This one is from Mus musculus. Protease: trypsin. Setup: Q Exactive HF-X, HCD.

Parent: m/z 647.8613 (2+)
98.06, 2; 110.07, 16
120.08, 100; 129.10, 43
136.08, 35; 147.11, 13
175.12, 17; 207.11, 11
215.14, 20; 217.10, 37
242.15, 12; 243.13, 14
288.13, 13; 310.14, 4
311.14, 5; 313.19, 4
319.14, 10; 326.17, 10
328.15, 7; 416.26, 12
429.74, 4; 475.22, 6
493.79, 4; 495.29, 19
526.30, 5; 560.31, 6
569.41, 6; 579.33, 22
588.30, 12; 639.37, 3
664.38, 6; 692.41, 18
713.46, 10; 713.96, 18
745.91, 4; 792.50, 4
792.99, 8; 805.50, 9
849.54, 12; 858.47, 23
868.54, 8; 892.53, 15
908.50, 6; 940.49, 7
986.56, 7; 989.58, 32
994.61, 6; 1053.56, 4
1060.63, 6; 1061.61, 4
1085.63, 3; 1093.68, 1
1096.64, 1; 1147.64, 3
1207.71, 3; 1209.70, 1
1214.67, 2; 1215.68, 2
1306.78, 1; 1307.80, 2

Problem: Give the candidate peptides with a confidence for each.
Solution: FSAPSLLYGALR
Chance of being right: 0.99
Other candidates: none

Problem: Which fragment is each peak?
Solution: 120.08 [immonium F], 136.08 [immonium Y], 175.12 [y1+], 207.11 [a2+], 217.10 [b2-H2O+], 242.15 [GAL internal], 288.13 [b3-H2O+], 416.26 [y4+], 495.29 [y9++], 579.33 [y5+], 692.41 [y6+], 805.50 [y7+], 892.53 [y8+], 989.58 [y9+]

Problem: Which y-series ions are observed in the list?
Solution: y1, y4, y5, y6, y7, y8 and y9.

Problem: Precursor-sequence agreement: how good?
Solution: The error is -0.1 ppm, given a calculated m/z of 647.8613.

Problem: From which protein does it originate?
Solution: E1A-binding protein p400 (Ep400, Q8CHI8), residues 1080 to 1091.